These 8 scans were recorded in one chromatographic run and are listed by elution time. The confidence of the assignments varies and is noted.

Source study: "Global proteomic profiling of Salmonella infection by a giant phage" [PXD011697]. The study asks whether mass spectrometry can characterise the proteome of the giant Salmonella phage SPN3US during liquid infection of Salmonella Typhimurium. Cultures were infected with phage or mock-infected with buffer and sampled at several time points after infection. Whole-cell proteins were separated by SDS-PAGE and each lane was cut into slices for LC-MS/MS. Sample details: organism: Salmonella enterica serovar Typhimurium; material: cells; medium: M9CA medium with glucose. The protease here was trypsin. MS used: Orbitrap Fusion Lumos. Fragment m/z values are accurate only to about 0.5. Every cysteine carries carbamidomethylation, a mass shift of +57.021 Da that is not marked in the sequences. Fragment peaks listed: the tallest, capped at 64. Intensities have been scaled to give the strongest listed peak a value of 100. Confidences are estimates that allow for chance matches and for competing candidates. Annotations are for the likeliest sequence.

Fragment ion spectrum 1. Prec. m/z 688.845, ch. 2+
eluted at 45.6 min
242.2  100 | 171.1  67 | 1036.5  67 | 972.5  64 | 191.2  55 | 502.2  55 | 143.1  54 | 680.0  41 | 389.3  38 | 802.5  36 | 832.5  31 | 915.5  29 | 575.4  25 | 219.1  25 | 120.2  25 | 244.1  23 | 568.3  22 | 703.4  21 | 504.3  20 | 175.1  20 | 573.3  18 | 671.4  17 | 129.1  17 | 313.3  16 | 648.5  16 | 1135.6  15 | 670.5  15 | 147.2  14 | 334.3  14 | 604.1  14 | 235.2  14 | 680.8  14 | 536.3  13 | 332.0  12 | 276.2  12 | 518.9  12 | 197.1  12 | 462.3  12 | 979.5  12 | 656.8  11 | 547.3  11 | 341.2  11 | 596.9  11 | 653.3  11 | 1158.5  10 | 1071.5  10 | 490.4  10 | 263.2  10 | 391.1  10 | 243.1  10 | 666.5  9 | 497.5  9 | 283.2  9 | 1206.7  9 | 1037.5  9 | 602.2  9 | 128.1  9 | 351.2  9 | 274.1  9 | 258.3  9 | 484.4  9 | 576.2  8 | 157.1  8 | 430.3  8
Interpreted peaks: 143.1 = a2+; 157.1 = y1-H2O+; 171.1 = b2+; 175.1 = y1+; 242.2 = b3+; 313.3 = a4+; 341.2 = b4+; 389.3 = y3+; 490.4 = y8++; 504.3 = y4+; 518.9 = y9++; 568.3 = y10++; 575.4 = y5+; 576.2 = y5+ M+1; 604.1 = y11++; 680.0 = prec-H2O++; 703.4 = y6+; 802.5 = b8+; 832.5 = y7+; 979.5 = y8+; 1036.5 = y9+; 1037.5 = y9+ M+1; 1071.5 = b11-H2O+; 1135.6 = y10+; 1206.7 = y11+
Likeliest peptide: AVAVGM[+15.9949]Q[+0.9840]QADTLR, probability 95%; else AVAVGM[+15.9949]QQ[+0.9840]ADTLR, probability 5%
The doubt is over which residue is modified.
Modified residues: oxidation on M6 and deamidation on Q7 | Elemental formula: C56H97N17O21S | Calculated mass: 1375.6766 Da | Backbone bonds with an ion: 10 of 12 | Measured neutral mass: 1375.675 Da

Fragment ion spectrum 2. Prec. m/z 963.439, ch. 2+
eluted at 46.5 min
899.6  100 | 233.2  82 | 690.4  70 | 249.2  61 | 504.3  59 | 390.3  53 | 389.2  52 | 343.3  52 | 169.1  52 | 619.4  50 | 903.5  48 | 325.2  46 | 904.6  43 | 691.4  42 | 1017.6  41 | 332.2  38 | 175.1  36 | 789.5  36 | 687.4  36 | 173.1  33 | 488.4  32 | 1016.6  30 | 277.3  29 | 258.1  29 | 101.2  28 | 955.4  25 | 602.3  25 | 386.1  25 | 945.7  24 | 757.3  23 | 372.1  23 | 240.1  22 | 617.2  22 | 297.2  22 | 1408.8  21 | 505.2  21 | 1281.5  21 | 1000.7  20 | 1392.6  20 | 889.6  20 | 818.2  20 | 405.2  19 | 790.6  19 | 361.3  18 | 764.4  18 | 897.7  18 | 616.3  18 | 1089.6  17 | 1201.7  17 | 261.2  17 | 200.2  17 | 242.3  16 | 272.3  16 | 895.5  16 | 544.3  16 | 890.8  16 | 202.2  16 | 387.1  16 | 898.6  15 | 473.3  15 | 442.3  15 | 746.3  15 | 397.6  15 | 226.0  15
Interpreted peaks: 175.1 = y1+; 233.2 = a2+; 261.2 = b2+; 361.3 = a3+; 389.2 = b3+; 390.3 = y4+; 504.3 = y5+; 505.2 = y5+ M+1; 602.3 = y6-NH3+; 619.4 = y6+; 690.4 = y7+; 789.5 = y8+; 790.6 = y8+ M+1; 903.5 = y9+; 1016.6 = y10+; 1408.8 = y13+
Likeliest peptide: M[+15.9949]IQEQTM[+31.9898]LNVADNSGAR, probability 90%
Modified residues: oxidation on M1 and dioxidation on M7 | Elemental formula: C75H128N24O31S2 | Calculated mass: 1924.8619 Da | Backbone bonds with an ion: 11 of 16 | Measured neutral mass: 1924.863 Da

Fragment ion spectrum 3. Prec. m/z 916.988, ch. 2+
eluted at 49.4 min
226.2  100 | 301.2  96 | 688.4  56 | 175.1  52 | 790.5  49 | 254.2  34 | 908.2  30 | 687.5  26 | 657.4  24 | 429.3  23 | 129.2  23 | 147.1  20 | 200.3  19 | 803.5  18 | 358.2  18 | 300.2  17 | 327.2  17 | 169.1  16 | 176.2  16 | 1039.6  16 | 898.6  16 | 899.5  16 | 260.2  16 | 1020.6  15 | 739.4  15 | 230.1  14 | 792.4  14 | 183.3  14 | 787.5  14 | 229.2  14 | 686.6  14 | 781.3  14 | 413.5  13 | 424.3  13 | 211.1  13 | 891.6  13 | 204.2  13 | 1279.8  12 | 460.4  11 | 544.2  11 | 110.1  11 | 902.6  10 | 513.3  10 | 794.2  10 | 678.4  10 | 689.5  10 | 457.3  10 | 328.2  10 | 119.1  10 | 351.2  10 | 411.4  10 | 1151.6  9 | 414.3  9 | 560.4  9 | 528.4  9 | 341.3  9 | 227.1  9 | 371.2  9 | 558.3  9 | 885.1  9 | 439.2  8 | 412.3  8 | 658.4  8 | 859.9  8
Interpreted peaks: 110.1 = H immonium; 129.2 = y1-H2O+; 147.1 = y1+; 204.2 = y2+; 226.2 = a2+; 254.2 = b2+; 301.2 = y3+; 351.2 = b3+; 411.4 = y4-H2O+; 429.3 = y4+; 560.4 = y5+; 678.4 = b7-NH3+; 790.5 = y15++; 902.6 = y8+; 908.2 = prec-H2O++; 1039.6 = y9+
Likeliest peptide: [+26.0157]-NIPVGSTVHNVEMKPGK, probability 75%
Measured neutral mass: 1831.961 Da

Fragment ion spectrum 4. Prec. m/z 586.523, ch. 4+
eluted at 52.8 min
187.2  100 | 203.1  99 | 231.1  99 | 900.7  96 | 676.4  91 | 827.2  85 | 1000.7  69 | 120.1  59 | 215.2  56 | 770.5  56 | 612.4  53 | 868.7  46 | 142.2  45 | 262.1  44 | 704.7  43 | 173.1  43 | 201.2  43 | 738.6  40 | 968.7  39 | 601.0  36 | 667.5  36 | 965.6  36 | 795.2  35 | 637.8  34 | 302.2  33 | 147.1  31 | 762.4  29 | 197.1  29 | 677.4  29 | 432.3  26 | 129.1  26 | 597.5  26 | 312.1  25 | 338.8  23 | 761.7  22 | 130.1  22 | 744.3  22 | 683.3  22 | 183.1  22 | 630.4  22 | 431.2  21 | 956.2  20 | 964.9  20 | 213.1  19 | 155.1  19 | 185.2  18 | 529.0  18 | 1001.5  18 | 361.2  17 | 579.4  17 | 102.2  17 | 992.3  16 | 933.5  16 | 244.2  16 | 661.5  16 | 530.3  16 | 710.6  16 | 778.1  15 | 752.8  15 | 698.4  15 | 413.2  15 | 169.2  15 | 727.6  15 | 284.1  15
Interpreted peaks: 120.1 = F immonium; 129.1 = y1-H2O+; 147.1 = y1+; 187.2 = a2+; 197.1 = b2-H2O+; 215.2 = b2+; 244.2 = y2-H2O+; 262.1 = y2+; 338.8 = y6++; 361.2 = y3+; 432.3 = y4+; 529.0 = y9++; 579.4 = y5+; 597.5 = y10++; 601.0 = y14+++; 661.5 = y11++; 667.5 = y16+++; 676.4 = y6+; 677.4 = y6+ M+1; 710.6 = y17+++; 744.3 = y18+++; 770.5 = y12++; 827.2 = y13++; 900.7 = y14++; 964.9 = y15++; 1000.7 = y16++
Likeliest peptide: ITEAEFLW[+31.9898]QHHQDPM[+15.9949]AVDK, probability 85%
Modified residues: dioxidation on W8 and oxidation on M15 | Elemental formula: C103H151N27O34S | Calculated mass: 2342.0637 Da | Backbone bonds with an ion: 16 of 18 | Measured neutral mass: 2342.063 Da

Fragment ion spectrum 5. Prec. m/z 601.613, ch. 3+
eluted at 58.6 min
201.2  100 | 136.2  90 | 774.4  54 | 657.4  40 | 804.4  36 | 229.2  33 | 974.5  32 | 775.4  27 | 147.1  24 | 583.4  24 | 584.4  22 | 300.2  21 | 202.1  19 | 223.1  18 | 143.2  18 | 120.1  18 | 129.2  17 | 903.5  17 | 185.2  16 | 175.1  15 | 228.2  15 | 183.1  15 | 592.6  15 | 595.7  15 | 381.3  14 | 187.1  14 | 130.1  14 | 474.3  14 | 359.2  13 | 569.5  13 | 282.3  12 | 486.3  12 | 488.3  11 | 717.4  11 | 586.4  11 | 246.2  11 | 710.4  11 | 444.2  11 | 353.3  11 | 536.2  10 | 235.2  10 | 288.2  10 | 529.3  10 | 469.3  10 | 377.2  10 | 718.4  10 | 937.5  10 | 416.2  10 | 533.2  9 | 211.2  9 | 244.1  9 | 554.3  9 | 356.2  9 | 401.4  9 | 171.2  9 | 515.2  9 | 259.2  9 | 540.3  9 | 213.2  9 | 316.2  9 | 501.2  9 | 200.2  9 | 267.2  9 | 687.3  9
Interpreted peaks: 129.2 = y1-H2O+; 136.2 = Y immonium; 147.1 = y1+; 201.2 = a2+; 211.2 = b2-H2O+; 228.2 = y2-H2O+; 229.2 = b2+; 246.2 = y2+; 288.2 = a3+; 316.2 = b3+; 359.2 = y3+; 469.3 = y8++ or b5-H2O+; 474.3 = y4+; 717.4 = y6+; 774.4 = y7+; 775.4 = y7+ M+1; 937.5 = y8+
Likeliest peptide: DISNGYGASYGDQDIVK as its M+1 isotope, probability 98%
Modified residues: none | Elemental formula: C77H116N20O30 | Calculated mass: 1800.8166 Da | Backbone bonds with an ion: 9 of 16 | Measured neutral mass: 1801.817 Da (M+1 peak)

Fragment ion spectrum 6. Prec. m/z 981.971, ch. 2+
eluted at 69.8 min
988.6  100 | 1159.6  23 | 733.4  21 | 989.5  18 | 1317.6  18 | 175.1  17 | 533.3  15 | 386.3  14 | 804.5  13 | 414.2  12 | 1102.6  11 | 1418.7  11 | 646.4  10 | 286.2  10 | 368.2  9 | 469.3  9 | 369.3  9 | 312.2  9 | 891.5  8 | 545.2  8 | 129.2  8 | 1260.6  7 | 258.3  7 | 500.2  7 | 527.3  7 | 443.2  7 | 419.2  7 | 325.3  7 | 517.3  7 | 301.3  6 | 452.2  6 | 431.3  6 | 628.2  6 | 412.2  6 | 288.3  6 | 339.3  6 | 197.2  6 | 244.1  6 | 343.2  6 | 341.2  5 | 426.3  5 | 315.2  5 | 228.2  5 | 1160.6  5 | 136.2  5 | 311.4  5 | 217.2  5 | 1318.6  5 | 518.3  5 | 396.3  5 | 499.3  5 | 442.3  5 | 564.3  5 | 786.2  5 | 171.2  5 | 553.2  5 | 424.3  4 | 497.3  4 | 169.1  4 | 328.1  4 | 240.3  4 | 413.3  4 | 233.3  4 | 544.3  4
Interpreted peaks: 129.2 = b2+; 175.1 = y1+; 244.1 = b3+; 288.3 = y2+; 301.3 = b4+; 386.3 = a5+; 396.3 = b5-H2O+; 414.2 = b5+; 419.2 = y3+; 517.3 = a6+; 527.3 = b6-H2O+; 533.3 = y4+; 545.2 = b6+; 628.2 = b7-H2O+; 646.4 = y5+ or b7+; 733.4 = y6+; 804.5 = y7+; 891.5 = y8+; 988.6 = y9+; 989.5 = y9+ M+1; 1102.6 = y10+; 1159.6 = y11+; 1160.6 = y11+ M+1; 1260.6 = y12+; 1317.6 = b15+ or y13+; 1418.7 = y14+
Likeliest peptide: GAN[+0.9840]GLMTGTGNPSASINMIR, probability 98%
Modified residues: deamidation on N3 | Elemental formula: C79H135N25O29S2 | Calculated mass: 1961.9299 Da | Backbone bonds with an ion: 16 of 19 | Measured neutral mass: 1961.927 Da

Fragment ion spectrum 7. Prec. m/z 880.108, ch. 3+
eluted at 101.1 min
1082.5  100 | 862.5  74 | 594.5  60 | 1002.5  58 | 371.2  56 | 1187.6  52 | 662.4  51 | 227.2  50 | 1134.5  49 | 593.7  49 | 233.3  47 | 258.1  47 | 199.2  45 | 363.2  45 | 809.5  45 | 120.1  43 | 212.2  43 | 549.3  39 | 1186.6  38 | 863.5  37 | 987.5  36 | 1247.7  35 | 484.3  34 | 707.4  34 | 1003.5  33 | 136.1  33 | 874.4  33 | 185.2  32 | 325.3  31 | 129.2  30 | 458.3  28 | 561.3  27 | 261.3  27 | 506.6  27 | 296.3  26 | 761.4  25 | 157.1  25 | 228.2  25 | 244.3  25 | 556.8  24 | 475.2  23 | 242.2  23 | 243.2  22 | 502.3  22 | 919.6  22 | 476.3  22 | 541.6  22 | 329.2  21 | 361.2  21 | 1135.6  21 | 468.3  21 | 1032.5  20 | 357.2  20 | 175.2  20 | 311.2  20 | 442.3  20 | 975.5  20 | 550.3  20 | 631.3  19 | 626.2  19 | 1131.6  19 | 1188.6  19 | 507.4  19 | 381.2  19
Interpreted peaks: 120.1 = F immonium; 129.2 = y1-H2O+; 136.1 = Y immonium; 233.3 = a2+; 261.3 = b2+; 357.2 = b3-H2O+; 363.2 = y3+; 381.2 = y6++; 458.3 = b4-H2O+; 549.3 = y4+; 561.3 = a5+; 594.5 = y10++; 662.4 = y5+; 707.4 = y12++; 761.4 = y6+; 862.5 = y7+; 863.5 = y7+ M+1; 874.4 = prec-H2O+++; 975.5 = y8+; 1082.5 = y19++; 1187.6 = y10+; 1188.6 = y10+ M+1
Likeliest peptide: FLNTLYTMGPSPEPN[+0.9840]ITVLWSEK, probability 80%
Measured neutral mass: 2637.302 Da

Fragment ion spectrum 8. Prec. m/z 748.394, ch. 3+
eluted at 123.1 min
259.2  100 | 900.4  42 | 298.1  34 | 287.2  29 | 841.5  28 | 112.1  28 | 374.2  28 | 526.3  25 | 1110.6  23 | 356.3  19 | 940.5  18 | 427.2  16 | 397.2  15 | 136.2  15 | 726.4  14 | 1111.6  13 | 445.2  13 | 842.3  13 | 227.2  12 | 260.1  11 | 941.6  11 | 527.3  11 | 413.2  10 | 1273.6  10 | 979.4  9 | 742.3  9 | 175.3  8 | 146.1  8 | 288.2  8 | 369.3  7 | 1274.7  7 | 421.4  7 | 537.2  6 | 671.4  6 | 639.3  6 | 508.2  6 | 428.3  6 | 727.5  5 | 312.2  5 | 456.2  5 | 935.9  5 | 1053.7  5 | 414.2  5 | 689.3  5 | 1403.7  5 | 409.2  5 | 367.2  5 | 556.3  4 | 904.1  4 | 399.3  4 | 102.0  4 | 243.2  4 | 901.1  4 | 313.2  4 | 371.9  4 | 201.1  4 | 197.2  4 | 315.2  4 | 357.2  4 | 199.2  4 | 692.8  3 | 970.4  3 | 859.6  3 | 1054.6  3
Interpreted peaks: 136.2 = Y immonium; 146.1 = a1+; 175.3 = y1+; 259.2 = a2+; 287.2 = b2+; 312.2 = y2+; 374.2 = b3+; 413.2 = y3+; 427.2 = b4-H2O+; 428.3 = b4-H2O+ M+1; 445.2 = b4+; 508.2 = y4-H2O+; 526.3 = y4+; 527.3 = y4+ M+1; 556.3 = y10++; 639.3 = y5+; 671.4 = b6+; 726.4 = y6+; 727.5 = y6+ M+1; 742.3 = b7+; 841.5 = y7+ or b8+; 859.6 = b16++; 900.4 = y16++; 935.9 = y17++; 940.5 = y8+; 941.6 = y8+ M+1; 970.4 = b9+; 979.4 = y18++; 1053.7 = y9+; 1054.6 = y9+ M+1; 1110.6 = y10+; 1111.6 = y10+ M+1; 1273.6 = y11+; 1274.7 = y11+ M+1
Likeliest peptide: [+26.0157]-FLSAPEAVEYGLVDSILTHR, probability 85%
Modified residues: an acetaldehyde adduct on the N-terminus | Calculated mass: 2242.1634 Da | Backbone bonds with an ion: 15 of 19 | Measured neutral mass: 2242.160 Da